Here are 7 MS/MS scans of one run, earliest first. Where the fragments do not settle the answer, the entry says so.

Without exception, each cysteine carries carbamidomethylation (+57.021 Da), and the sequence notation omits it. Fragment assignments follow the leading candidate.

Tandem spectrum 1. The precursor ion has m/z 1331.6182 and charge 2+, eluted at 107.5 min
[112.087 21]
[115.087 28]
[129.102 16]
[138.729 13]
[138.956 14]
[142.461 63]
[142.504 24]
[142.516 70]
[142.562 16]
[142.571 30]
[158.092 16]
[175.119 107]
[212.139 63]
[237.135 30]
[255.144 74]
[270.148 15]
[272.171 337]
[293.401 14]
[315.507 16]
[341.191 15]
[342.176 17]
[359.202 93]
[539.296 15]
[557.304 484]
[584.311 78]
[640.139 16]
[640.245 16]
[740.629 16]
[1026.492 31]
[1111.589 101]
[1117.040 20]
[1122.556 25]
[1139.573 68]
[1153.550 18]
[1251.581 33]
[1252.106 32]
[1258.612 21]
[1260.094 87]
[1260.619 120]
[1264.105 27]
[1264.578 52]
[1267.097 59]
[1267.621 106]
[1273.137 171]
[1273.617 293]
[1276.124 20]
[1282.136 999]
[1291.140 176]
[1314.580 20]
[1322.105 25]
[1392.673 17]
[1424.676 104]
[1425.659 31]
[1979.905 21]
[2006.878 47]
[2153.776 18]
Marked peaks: 175.119 y1 +R, 272.171 y2 +P, 359.202 y3 +S, 557.304 y5 +PT, 1258.612 y14, 584.311 b6, 1026.492 b11, 1139.573 b12 +I, 158.092 y1-NH3, 255.144 y2-NH3, 341.191 y3-H2O, 342.176 y3-NH3, 539.296 y5-H2O, 1153.550 y13-H2O, 1424.676 y16-H3PO4, 1979.905 y22-H3PO4, 1117.040 y24-H3PO4++, 1122.556 b12-NH3, 1392.673 b15-H3PO4, 1111.589 a12, 1282.136 precursor-H3PO4++, 1322.105 precursor-H2O++, 112.087 imm(R-NH3)
Best hit: ATASPRPSSGNIPS(+79.97)SPTASGGGSPTSPR picked at isotope +1
Match confidence: 35%
Other contenders: ATASPRPSSGNIPSSPTASGGGS(+79.97)PTSPR picked at isotope +1, probability 25%; ATASPRPSSGNIPSS(+79.97)PTASGGGSPTSPR picked at isotope +1, probability 20%; ATASPRPSSGNIPSSPTAS(+79.97)GGGSPTSPR picked at isotope +1, probability 5%
The fragments leave the site open.
Protein match: Bridging integrator 2 (BIN2, Q9UBW5) | Protein's organism: Homo sapiens

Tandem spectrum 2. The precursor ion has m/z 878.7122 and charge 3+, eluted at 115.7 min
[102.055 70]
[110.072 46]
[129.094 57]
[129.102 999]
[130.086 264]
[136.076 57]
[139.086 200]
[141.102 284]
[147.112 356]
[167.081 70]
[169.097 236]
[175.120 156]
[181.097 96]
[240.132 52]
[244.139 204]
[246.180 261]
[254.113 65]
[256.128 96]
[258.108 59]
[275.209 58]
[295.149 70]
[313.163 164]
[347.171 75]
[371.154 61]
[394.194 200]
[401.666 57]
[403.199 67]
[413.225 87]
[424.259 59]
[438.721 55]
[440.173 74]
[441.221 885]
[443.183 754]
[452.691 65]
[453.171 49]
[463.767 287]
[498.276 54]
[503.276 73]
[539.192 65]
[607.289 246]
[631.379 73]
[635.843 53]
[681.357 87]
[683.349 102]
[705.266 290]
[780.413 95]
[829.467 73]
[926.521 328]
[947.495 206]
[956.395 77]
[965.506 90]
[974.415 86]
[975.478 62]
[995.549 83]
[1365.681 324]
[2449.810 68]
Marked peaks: 147.112 y1 +K, 246.180 y2 +V, 503.276 y4 +QE, 631.379 y5 +K, 829.467 y7 +PT, 926.521 y8 +P, 463.767 y8++, 244.139 b2 +RS, 539.192 b4 +S(+79.97)Q, 129.102 y1-H2O, 130.086 y1-NH3, 995.549 y9-H3PO4, 498.276 y9-H3PO4++, 1365.681 y13-H3PO4, 683.349 y13-H3PO4++, 313.163 b3-H3PO4, 441.221 b4-H3PO4, 705.266 b6-H3PO4, 401.666 b7-H3PO4++, 974.415 b9-H3PO4, 141.102 internal PA-CO, 169.097 internal PA, 256.128 internal PAS, 258.108 internal QE, 371.154 internal PASD, 681.357 internal PPTKQE, 102.055 imm(E)
Best hit: RSS(+79.97)QPS(+79.97)PTAVPASDS(+79.97)PPTKQEVK
Match confidence: 85%
Other contenders: RS(+79.97)SQPS(+79.97)PTAVPASDS(+79.97)PPTKQEVK, probability 10%
The fragments leave the site open.
Molecular formula: C101H171N30O46P3 | Protein match: MAP7 domain-containing protein 1 (MAP7D1, Q3KQU3) | Protein's organism: Homo sapiens

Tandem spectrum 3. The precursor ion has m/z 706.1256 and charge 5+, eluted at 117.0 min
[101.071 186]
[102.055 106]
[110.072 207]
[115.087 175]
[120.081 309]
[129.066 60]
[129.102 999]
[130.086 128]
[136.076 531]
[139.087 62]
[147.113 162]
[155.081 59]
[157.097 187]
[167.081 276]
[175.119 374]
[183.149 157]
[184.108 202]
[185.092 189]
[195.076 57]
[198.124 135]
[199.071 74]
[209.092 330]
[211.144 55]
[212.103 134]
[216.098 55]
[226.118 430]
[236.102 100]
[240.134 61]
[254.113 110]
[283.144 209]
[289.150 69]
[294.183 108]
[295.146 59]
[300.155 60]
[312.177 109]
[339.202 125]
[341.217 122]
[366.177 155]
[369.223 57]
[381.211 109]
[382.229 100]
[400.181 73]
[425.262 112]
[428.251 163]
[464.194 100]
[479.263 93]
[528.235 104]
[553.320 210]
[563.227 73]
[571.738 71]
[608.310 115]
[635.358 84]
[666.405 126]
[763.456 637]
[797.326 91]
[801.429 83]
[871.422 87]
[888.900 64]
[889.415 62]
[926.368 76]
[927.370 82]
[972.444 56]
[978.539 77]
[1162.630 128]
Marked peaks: 175.119 y1 +R, 312.177 y2 +H, 425.262 y3 +I, 553.320 y4 +Q, 666.405 y5 +L, 763.456 y6 +P, 382.229 y6++, 978.539 y8 +SQ, 1162.630 y10 +PS, 972.444 y25+++, 464.194 b8++, 571.738 b10++ +QS, 240.134 b2-H2O, 185.092 b3-H2O++, 563.227 b10-NH3++, 339.202 internal PQI, 400.181 internal QPSS, 101.071 imm(Q), 102.055 imm(E), 110.072 imm(H)
Best hit: KEESHSNDQSPQIRAS(+79.97)PS(+79.97)PQPSSQPLQIHR picked at isotope +1
Match confidence: 50%
Other contenders: KEESHSNDQS(+79.97)PQIRAS(+79.97)PSPQPSSQPLQIHR picked at isotope +1, probability 20%; KEESHSNDQS(+79.97)PQIRASPS(+79.97)PQPSSQPLQIHR picked at isotope +1, probability 15%
The fragments leave the site open.
Protein match: Echinoderm microtubule-associated protein-like 4 (EML4, Q9HC35) | Protein's organism: Homo sapiens

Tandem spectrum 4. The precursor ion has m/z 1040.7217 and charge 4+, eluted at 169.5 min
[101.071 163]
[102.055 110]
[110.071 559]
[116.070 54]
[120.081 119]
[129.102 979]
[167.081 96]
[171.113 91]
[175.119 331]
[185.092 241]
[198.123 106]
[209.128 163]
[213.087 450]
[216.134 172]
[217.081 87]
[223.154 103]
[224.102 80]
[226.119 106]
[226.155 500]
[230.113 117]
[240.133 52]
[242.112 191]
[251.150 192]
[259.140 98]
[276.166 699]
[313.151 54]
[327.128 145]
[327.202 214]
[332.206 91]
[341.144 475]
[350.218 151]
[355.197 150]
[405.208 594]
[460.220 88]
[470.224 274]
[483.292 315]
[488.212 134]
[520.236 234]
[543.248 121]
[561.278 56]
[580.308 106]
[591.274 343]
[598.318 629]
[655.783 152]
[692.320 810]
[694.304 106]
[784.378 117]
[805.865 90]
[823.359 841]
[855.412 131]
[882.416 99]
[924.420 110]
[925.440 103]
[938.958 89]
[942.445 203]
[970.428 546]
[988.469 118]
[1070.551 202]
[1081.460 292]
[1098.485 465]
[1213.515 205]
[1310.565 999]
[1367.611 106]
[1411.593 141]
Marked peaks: 175.119 y1 +R, 276.166 y2 +T, 405.208 y3 +E, 520.236 y4 +D, 591.274 y5 +A, 692.320 y6 +T, 823.359 y7 +M, 970.428 y8 +F, 1098.485 y9 +Q, 1213.515 y10 +D, 1310.565 y11 +P, 655.783 y11++, 226.155 b2 +KP, 483.292 b5 +SGL, 598.318 b6 +N(+0.98), 784.378 b8 +GE, 855.412 b9 +A, 259.140 y2-NH3, 1081.460 y9-NH3, 209.128 b2-NH3, 580.308 b6-H2O, 882.416 b17-H3PO4++, 938.958 b18-H3PO4++, 167.081 internal PS-H2O, 171.113 internal GL, 185.092 internal PS, 198.123 internal KS-H2O, 213.087 internal PD, 216.134 internal KS, 217.081 internal ES, 223.154 internal HL-CO, 224.102 internal PSG-H2O, 242.112 internal PSG, 251.150 internal HL, 327.202 internal LVN, 341.144 internal PDQ, 350.218 internal VHL, 355.197 internal PSGL, 470.224 internal PSGLN(+0.98), 488.212 internal QEMV, 101.071 imm(Q), 102.055 imm(E), 110.071 imm(H), 120.081 imm(F)
Best hit: KPSGLN(+0.98)GEAS(+79.97)KSQEMVHLVNKESSETPDQFMTADETR picked at isotope +1
Match confidence: 90%
Molecular formula: C169H273N48O68PS2 | Protein match: CD44 antigen (CD44, P16070) | Protein's organism: Homo sapiens

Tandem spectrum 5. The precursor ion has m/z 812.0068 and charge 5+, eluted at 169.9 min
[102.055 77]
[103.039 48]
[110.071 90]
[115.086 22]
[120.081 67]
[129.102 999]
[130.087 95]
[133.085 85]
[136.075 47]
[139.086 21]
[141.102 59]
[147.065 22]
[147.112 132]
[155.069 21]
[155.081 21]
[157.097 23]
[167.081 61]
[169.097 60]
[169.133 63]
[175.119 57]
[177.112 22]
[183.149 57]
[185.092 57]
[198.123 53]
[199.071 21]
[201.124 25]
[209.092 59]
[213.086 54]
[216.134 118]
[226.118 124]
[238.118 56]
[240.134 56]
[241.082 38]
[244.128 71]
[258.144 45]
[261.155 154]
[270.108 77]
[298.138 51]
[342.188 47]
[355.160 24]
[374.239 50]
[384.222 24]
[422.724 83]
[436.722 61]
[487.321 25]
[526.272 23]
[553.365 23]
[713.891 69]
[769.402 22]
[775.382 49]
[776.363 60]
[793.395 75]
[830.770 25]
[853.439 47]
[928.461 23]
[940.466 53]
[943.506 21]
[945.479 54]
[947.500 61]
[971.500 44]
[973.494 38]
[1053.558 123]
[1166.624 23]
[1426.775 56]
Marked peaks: 147.112 y1 +K, 261.155 y2 +N, 374.239 y3 +L, 487.321 y4 +I, 1426.775 y12, 713.891 y12++, 1053.558 y19++, 342.188 b3 +QGR, 526.272 b5 +PS, 129.102 y1-H2O, 130.087 y1-NH3, 244.128 y2-NH3, 793.395 b8-H3PO4, 226.118 internal GPA, 270.108 internal PDG, 298.138 internal PAE, 355.160 internal GPAE, 384.222 internal PASK, 102.055 imm(E)
Best hit: QGRPSPTS(+79.97)PVKPSS(+79.97)PASKPDGPAELPLTDREVEILNK picked at isotope +1
Match confidence: 40%
Other contenders: QGRPSPTS(+79.97)PVKPS(+79.97)SPASKPDGPAELPLTDREVEILNK picked at isotope +1, probability 10%; QGRPSPTS(+79.97)PVKPSSPAS(+79.97)KPDGPAELPLTDREVEILNK picked at isotope +1, probability 10%; QGRPSPT(+79.97)SPVKPSS(+79.97)PASKPDGPAELPLTDREVEILNK picked at isotope +1, probability 5%
The fragments leave the site open.

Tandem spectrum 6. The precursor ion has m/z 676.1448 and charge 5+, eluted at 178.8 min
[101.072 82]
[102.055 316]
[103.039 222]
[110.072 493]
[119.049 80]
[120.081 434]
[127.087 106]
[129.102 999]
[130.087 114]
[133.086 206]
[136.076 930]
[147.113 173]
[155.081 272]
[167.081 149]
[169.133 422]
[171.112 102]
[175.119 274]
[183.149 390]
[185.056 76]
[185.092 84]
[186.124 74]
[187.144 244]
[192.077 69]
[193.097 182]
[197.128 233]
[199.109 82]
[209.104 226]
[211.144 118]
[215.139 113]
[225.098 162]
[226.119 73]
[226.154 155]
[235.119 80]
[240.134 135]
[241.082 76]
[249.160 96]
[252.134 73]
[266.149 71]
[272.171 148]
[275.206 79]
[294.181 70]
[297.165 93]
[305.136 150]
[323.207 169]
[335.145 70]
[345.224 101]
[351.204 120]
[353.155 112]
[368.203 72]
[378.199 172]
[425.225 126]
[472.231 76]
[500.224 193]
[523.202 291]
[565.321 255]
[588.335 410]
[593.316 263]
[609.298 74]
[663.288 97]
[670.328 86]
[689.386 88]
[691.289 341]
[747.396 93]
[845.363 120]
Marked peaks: 147.113 y1 +K, 378.199 y4 +GSS, 588.335 y6 +PL, 689.386 y7 +T, 523.202 b5, 691.289 b7 +PA, 845.363 b9 +PG, 129.102 y1-H2O, 130.087 y1-NH3, 297.165 b3-H3PO4, 368.203 b4-H3PO4, 425.225 b5-H3PO4, 593.316 b7-H3PO4, 747.396 b9-H3PO4, 226.119 internal AGP, 252.134 internal PGP, 266.149 internal PAP, 351.204 internal PGPV, 102.055 imm(E), 110.072 imm(H)
Best hit: RAS(+79.97)AGPAPGPVVTAEGLHPSLPSPTGNSTPLGSSK picked at isotope +2
Match confidence: 60%

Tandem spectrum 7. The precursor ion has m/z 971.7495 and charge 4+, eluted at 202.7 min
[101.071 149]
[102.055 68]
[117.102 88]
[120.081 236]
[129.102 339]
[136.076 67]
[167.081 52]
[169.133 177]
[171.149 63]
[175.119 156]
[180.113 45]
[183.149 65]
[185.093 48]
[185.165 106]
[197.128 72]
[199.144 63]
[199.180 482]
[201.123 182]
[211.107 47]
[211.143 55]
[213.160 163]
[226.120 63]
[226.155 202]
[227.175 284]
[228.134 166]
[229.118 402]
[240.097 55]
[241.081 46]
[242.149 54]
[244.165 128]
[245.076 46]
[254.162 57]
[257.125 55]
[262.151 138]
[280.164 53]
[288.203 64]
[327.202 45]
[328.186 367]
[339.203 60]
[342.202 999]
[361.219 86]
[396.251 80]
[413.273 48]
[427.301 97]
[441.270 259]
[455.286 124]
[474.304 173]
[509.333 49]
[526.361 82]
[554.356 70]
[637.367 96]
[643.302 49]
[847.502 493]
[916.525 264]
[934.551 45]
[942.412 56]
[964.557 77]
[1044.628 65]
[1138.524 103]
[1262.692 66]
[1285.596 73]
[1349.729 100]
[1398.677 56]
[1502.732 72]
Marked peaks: 175.119 y1 +R, 262.151 y2 +S, 361.219 y3 +V, 474.304 y4 +L, 637.367 y5 +Y, 847.502 y7 +PL, 1502.732 y25++, 227.175 b2 +LL, 342.202 b3 +D, 455.286 b4 +L, 554.356 b5 +V, 916.525 y8-H3PO4, 1044.628 y9-H3PO4, 1262.692 y11-H3PO4, 1349.729 y12-H3PO4, 199.180 a2, 526.361 a5, 167.081 internal PS-H2O, 169.133 internal PV-CO, 171.149 internal VV-CO, 183.149 internal PL-CO, 185.093 internal PS, 185.165 internal LV-CO, 197.128 internal PV, 199.144 internal VV, 201.123 internal LD-CO, 211.143 internal PL, 213.160 internal LV, 226.120 internal QP, 228.134 internal VQ, 229.118 internal LD, 242.149 internal IQ, 254.162 internal PR, 257.125 internal QQ, 327.202 internal VVQ, 328.186 internal DLV, 441.270 internal LDLV, 101.071 imm(Q), 102.055 imm(E), 120.081 imm(F), 136.076 imm(Y)
Best hit: LLDLVVQPVPRPSQCSEFIQQSSMKS(+79.97)PLYLVSR picked at isotope +2
Match confidence: 85%
Molecular formula: C169H278N45O53PS2 | Protein match: Protein ELYS (AHCTF1, Q8WYP5) | Protein's organism: Homo sapiens

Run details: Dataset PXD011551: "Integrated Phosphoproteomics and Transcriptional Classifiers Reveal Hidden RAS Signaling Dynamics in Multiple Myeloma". The sample under study is from Homo sapiens. Recorded for this sample: health: multiple myeloma; strain: MM.1S; extract: phosphopeptide enrichment (Fe3+-IMAC). Peptides were produced with trypsin as the protease. Recorded with HCD fragmentation (instrument: Q Exactive Plus).